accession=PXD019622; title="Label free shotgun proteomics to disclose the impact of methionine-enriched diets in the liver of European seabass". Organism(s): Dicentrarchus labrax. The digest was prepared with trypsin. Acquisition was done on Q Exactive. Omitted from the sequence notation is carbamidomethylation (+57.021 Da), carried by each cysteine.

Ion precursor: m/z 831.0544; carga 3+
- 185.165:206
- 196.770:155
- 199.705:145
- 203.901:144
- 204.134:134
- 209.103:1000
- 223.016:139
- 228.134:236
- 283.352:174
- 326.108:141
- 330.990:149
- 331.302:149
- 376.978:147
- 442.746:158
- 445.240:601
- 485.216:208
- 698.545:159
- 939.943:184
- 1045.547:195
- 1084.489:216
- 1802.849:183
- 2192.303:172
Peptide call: AHFEQWGTLTDCVVMRDPNSK
Confidence in the match: 90%
Elemental formula: C107H163N31O34S2; Matched intensity: 44%; Organism: Dicentrarchus labrax; Residues whose order the peaks leave open: A1-H2, F3-E4, W6-C12, V13-D17, P18-K21
What each peak is: 209.10: b2, 445.24: y4, 485.22: b4, 939.94: y16++, 1045.55: y9